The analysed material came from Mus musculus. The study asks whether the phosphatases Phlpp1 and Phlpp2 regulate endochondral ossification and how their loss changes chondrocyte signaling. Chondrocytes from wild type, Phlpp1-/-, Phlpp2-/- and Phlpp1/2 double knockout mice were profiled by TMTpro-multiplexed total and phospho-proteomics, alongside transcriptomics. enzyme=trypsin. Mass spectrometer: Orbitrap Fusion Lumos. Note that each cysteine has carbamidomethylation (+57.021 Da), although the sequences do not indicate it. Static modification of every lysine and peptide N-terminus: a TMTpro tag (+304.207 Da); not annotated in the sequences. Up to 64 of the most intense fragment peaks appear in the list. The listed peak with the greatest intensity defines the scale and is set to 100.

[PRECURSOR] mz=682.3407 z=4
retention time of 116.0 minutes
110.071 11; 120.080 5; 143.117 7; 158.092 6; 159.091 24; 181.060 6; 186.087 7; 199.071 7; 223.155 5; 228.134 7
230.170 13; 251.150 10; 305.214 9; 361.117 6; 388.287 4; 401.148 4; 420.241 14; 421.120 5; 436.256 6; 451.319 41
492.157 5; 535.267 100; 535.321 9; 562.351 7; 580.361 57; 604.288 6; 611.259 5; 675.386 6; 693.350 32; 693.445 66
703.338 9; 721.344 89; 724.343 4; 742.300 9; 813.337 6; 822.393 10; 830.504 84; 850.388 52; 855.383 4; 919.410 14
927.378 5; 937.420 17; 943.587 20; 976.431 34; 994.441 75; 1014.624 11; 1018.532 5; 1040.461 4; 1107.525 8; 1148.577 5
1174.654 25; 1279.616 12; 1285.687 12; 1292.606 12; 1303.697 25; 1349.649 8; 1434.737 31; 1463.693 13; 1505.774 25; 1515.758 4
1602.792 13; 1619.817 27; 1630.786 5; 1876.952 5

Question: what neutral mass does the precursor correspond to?
Evaluating 4 × (m/z − 1.00728) gives 2725.334 Da.

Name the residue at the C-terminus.
Residue: lysine (K).

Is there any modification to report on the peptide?
Negative.

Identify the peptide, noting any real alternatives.
  DDWESGLNAMECALHLEK [firm]

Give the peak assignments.
  451.319 y1+
  580.361 y2+
  693.445 y3+
  830.504 y4+
  943.587 y5+
  1014.624 y6+
  1174.654 y7+
  1303.697 y8+
  1434.737 y9+
  1505.774 y10+
  1619.817 y11+
  1876.952 y14+
  420.241 b1+
  535.267 b2+
  721.344 b3+
  850.388 b4+
  937.420 b5+
  994.441 b6+
  1107.525 b7+
  1292.606 b9+
  562.351 y2-H2O+
  1285.687 y8-H2O+
  1602.792 y11-NH3+
  703.338 b3-H2O+
  919.410 b5-H2O+
  976.431 b6-H2O+
  693.350 a3+
  822.393 a4+
  158.092 int. NA-CO
  186.087 int. NA
  223.155 int. LH-CO
  228.134 int. LN
  251.150 int. LH
  361.117 int. ECA
  421.120 int. MEC
  492.157 int. AMEC
  110.071 immonium H
  159.091 immonium W
  305.214 whole tag

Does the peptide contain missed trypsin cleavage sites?
None present.